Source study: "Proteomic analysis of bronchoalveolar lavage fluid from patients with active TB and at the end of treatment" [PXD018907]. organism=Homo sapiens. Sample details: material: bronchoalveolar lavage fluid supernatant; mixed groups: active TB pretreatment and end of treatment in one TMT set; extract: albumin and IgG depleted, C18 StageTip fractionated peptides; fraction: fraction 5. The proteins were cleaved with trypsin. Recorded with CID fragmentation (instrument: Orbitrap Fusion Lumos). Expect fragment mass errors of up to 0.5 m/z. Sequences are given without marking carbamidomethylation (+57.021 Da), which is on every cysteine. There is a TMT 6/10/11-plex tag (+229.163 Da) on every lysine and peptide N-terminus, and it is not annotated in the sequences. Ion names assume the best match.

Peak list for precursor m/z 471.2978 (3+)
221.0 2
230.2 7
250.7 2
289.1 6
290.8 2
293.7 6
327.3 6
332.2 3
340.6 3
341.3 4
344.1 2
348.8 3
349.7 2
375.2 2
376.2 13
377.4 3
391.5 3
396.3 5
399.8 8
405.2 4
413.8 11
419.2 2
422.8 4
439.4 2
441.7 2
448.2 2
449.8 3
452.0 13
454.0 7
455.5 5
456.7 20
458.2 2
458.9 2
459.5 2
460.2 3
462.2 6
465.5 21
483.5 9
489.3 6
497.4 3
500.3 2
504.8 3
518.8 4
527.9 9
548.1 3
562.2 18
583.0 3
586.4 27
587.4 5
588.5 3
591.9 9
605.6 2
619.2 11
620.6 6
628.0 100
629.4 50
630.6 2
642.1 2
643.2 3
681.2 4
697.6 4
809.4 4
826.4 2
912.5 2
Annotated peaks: 376.2: y1 +K; 489.3: y2 +L; 586.4: y3 +P; 912.5: y6 +PTQ; 456.7: y6++; 500.3: b2 +NR; 826.4: b5 +PTQ; 413.8: b5++; 462.2: b6++ +P; 518.8: b7++ +L; 465.5: prec-H2O+++; 587.4: y3 isotope
Likeliest peptide: NRPTQPLK 99%
Mods: only the fixed ones; Theoretical neutral mass: 1410.8713 Da; Precursor mass error: +0.2 ppm; Backbone bonds with an ion: 4 of 7; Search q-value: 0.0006; From protein: Carbonic anhydrase 1 (CA1, P00915); Location: 246-253; Measured neutral mass: 1410.872 Da; Specificity: one end was not made by the enzyme